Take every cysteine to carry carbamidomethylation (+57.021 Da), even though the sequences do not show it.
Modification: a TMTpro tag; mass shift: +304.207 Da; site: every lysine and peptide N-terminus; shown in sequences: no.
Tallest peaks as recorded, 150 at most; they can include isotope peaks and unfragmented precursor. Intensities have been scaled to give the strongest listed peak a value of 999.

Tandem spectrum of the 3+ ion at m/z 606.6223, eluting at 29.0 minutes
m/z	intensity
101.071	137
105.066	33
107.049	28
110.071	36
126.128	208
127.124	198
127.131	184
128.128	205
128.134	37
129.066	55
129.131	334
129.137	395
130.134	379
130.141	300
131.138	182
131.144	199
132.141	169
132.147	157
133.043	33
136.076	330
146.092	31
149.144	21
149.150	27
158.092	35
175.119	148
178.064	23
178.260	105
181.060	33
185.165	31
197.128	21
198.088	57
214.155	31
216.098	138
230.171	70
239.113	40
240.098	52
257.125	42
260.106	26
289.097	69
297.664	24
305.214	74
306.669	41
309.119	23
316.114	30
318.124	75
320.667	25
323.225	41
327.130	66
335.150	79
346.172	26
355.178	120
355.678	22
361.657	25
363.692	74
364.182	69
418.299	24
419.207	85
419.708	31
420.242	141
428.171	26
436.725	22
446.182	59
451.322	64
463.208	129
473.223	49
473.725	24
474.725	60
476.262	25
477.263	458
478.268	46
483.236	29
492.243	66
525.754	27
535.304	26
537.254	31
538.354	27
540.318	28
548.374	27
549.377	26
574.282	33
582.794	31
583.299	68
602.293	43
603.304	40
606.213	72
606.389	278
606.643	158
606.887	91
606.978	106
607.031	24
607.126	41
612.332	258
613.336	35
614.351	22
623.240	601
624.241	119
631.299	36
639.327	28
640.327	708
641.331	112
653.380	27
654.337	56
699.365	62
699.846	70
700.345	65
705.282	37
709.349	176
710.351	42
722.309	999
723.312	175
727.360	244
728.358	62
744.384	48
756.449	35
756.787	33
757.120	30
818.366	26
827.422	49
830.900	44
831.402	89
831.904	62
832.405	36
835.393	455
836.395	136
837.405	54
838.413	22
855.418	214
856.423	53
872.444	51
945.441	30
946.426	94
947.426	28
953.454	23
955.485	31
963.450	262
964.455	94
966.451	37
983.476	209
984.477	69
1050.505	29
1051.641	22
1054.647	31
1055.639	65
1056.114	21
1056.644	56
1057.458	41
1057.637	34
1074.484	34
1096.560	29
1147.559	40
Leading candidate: DGYSQQIVCQCR - fairly confident, 90%
Formula: C68[13C]7H121N21[15N]2O25S2; Calculated monoisotopic mass: 1816.8521 Da; Precursor error: -3.9 ppm; Bonds covered: 11 of 11; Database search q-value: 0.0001; Protein: Laminin subunit beta-2 (Lamb2, Q61292); Protein positions: 947-958
Explained peaks:
  101.071 Q immonium
  126.128 reporter
  127.124 reporter
  127.131 reporter
  128.128 reporter
  128.134 reporter
  129.131 reporter
  129.137 reporter
  130.134 reporter
  130.141 reporter
  131.138 reporter
  131.144 reporter
  132.141 reporter
  132.147 reporter
  133.043 C(cam) immonium
  136.076 Y immonium
  158.092 y1-NH3
  175.119 y1
  198.088 internal SQ-H2O
  216.098 internal SQ
  257.125 internal QQ
  260.106 internal VC
  289.097 internal CQ
  305.214 cleaved tag
  318.124 y2-NH3
  335.150 y2
  361.657 y5^2
  420.242 b1
  446.182 y3-NH3
  463.208 y3
  477.263 b2
  478.268 b2+i
  612.332 a3
  613.336 a3+i
  623.240 y4
  624.241 y4+i
  640.327 b3
  641.331 b3+i
  699.365 a4
  705.282 y5-NH3
  709.349 b4-H2O
  710.351 b4-H2O+i
  722.309 y5
  723.312 y5+i
  727.360 b4
  728.358 b4+i
  818.366 y6-NH3
  827.422 a5
  835.393 y6
  836.395 y6+i
  837.405 y6+2i
  838.413 y6+3i
  855.418 b5
  856.423 b5+i
  946.426 y7-NH3
  947.426 y7-NH3+i
  955.485 a6
  963.450 y7
  964.455 y7+i
  966.451 b6-NH3
  983.476 b6
  984.477 b6+i
  1074.484 y8-NH3
  1096.560 b7

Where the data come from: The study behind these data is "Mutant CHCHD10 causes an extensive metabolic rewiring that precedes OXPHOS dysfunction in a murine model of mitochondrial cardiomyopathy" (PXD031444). The sample analysed here came from Mus musculus. Experimental condition: material: heart. Protease for the digest: trypsin. The measurements used Orbitrap Fusion Lumos as the mass spectrometer and HCD for fragmentation.